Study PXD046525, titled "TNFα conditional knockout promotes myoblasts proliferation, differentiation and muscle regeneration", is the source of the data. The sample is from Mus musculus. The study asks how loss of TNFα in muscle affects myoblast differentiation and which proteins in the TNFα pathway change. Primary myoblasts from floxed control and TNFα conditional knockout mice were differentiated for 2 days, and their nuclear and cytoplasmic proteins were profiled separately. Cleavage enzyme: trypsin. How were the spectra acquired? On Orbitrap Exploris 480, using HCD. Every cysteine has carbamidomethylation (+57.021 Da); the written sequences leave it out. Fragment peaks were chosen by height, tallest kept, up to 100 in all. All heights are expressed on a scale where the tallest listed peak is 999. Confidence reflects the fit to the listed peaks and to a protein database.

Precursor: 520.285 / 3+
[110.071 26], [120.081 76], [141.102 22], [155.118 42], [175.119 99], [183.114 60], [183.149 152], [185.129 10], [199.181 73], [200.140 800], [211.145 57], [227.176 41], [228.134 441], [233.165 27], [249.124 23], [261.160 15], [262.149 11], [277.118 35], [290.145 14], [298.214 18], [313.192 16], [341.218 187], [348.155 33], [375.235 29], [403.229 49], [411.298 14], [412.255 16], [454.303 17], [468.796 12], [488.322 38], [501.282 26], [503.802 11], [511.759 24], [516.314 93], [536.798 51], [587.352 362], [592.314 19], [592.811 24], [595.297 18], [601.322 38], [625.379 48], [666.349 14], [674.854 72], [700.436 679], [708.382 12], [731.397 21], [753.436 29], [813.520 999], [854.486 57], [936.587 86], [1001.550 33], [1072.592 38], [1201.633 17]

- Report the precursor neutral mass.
  From (m/z − 1.00728) × 3 we get 1557.833 Da.

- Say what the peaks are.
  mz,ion
110.071,imm H
120.081,imm F
175.119,y1
183.149,a2
211.145,b2
262.149,y2
313.192,y5(2+)
375.235,y3
488.322,y4
501.282,y8(2+)
536.798,y9(2+)
592.314,y10-H2O(2+)
592.811,b10(2+)
601.322,y10(2+)
625.379,y5
674.854,y11(2+)
731.397,y12(2+)
753.436,y6
854.486,y7
1001.550,y8
1072.592,y9
1201.633,y10

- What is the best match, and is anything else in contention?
  PLFEAFTQHLLSR (secure)

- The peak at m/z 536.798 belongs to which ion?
  You are looking at y9(2+) at m/z 536.798, which corresponds to the last 9 residues (AFTQHLLSR), charge 2+.

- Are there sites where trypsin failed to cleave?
  No.

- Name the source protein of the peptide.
  FAST kinase domain-containing protein 4 (Tbrg4, Q91YM4), residues 346 to 358.

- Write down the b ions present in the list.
  b2 and b10.